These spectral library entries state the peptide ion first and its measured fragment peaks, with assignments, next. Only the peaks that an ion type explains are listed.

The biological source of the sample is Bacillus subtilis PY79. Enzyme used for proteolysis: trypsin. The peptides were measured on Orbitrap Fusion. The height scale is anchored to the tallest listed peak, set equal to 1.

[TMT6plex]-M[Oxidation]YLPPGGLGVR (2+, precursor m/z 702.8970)
136.0760 / 0.248 (Y immonium)
175.1193 / 0.319 (y1)
230.1708 / 0.747 (cleaved tag)
314.1831 / 0.059 (y3-NH3)
377.2067 / 0.129 (b1)
476.2719 / 0.486 (b2-CH4SO)
540.2706 / 0.115 (b2)
589.3565 / 0.570 (b3-CH4SO)
655.3906 / 0.159 (y7)
735.4173 / 0.375 (y8-NH3)
752.4433 / 1.000 (y8)
865.5272 / 0.225 (y9)
897.5052 / 0.122 (b7-CH4SO)
1028.5903 / 0.399 (y10)
1067.6116 / 0.107 (b9-CH4SO)
Est. probability: 99%

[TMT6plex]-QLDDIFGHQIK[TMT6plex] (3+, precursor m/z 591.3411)
110.0712 / 0.457 (H immonium)
120.0807 / 0.176 (F immonium)
167.0927 / 0.071 (int(GH-CO))
195.0877 / 0.079 (int(GH))
230.1702 / 0.240 (cleaved tag)
266.1250 / 0.045 (int(HQ))
323.1468 / 0.031 (int(GHQ))
330.2343 / 0.041 (a1)
342.1568 / 0.020 (int(FGH))
344.1459 / 0.018 (int(LDD))
358.2292 / 0.115 (b1)
376.2762 / 0.415 (y1)
471.3138 / 0.072 (b2)
489.3607 / 0.388 (y2)
586.3411 / 0.128 (b3)
599.4080 / 0.041 (y3-H2O)
600.3935 / 0.165 (y3-NH3)
617.4196 / 0.360 (y3)
683.3582 / 0.017 (b4-H2O)
701.3683 / 1.000 (b4)
754.4789 / 0.148 (y4)
786.4575 / 0.055 (a5)
811.5007 / 0.145 (y5)
814.4530 / 0.332 (b5)
933.5249 / 0.055 (a6)
958.5681 / 0.066 (y6)
961.5204 / 0.182 (b6)
990.5466 / 0.018 (a7)
1018.5422 / 0.438 (b7)
1127.6074 / 0.072 (a8)
1155.6013 / 0.039 (b8)
1283.6602 / 0.049 (b9)
Est. probability: 99%

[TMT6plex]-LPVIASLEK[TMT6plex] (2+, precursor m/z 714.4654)
169.1338 / 0.080 (int(PV-CO))
197.1289 / 0.106 (int(PV))
230.1708 / 1.000 (cleaved tag)
310.2137 / 0.058 (int(PVI))
315.2605 / 0.456 (a1)
343.2556 / 0.557 (b1)
376.2770 / 0.298 (y1)
381.2511 / 0.033 (int(PVIA))
440.3082 / 0.044 (b2)
468.2860 / 0.028 (int(PVIAS))
487.3105 / 0.022 (y2-H2O)
505.3208 / 0.198 (y2)
511.3843 / 0.045 (a3)
539.3783 / 0.126 (b3)
618.4058 / 0.104 (y3)
624.4675 / 0.035 (a4)
652.4631 / 0.087 (b4)
705.4387 / 0.285 (y4)
723.4995 / 0.063 (b5)
776.4759 / 0.344 (y5)
792.5203 / 0.029 (b6-H2O)
810.5339 / 0.062 (b6)
889.5605 / 0.238 (y6)
988.6315 / 0.046 (y7)
1052.6626 / 0.038 (b8)
1067.6624 / 0.019 (y8-H2O)
1085.6825 / 0.771 (y8)
Est. probability: 99%

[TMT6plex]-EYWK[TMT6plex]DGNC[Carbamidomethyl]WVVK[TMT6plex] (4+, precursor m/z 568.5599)
133.0431 / 0.054 (C(cam) immonium)
136.0758 / 0.063 (Y immonium)
159.0918 / 0.523 (W immonium)
230.1706 / 0.363 (cleaved tag)
287.0992 / 0.030 (int(DGN))
331.2187 / 0.050 (a1)
359.2138 / 0.088 (b1)
376.2767 / 0.630 (y1)
475.3456 / 1.000 (y2)
522.2781 / 0.116 (b2)
574.4146 / 0.421 (y3)
680.3632 / 0.054 (a3)
708.3578 / 0.047 (b3)
760.4943 / 0.049 (y4)
1037.6204 / 0.147 (a4)
1065.6143 / 0.642 (b4)
1180.6368 / 0.902 (b5)
1209.6716 / 0.062 (a6)
1237.6554 / 0.259 (b6)
1323.7142 / 0.179 (a7)
1351.7098 / 0.578 (b7)
1494.7168 / 0.040 (b8-NH3)
1511.7401 / 0.564 (b8)
1669.8248 / 0.250 (a9)
1697.8202 / 0.062 (b9)
Est. probability: 99%

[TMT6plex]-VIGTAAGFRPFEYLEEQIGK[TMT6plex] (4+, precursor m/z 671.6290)
101.0712 / 0.029 (Q immonium)
102.0553 / 0.061 (E immonium)
120.0811 / 0.086 (F immonium)
136.0761 / 0.108 (Y immonium)
230.1709 / 0.223 (cleaved tag)
240.0986 / 0.052 (int(EQ-H2O))
243.1350 / 0.024 (int(LE))
258.1094 / 0.027 (int(EQ))
301.2448 / 0.047 (a1)
329.2399 / 0.113 (b1)
376.2771 / 0.162 (y1)
433.2989 / 0.876 (y2)
442.3244 / 0.056 (b2)
546.3835 / 0.285 (y3)
600.3942 / 0.037 (b4)
657.4174 / 0.056 (y4-NH3)
674.4428 / 0.071 (y4)
799.4890 / 0.026 (b7)
803.4855 / 0.041 (y5)
1085.6356 / 0.066 (b9-NH3)
1102.6577 / 0.094 (b9)
1447.8312 / 0.188 (a12)
1475.8196 / 1.000 (b12)
1610.8954 / 0.312 (a13)
1620.8750 / 0.032 (b13-H2O)
1638.8906 / 0.821 (b13)
1723.9781 / 0.330 (a14)
1751.9740 / 0.414 (b14)
1853.0212 / 0.223 (a15)
1881.0168 / 0.668 (b15)
1982.0669 / 0.145 (a16)
1992.0419 / 0.025 (b16-H2O)
2010.0619 / 0.285 (b16)
2110.1238 / 0.099 (a17)
2138.1160 / 0.118 (b17)
Est. probability: 99%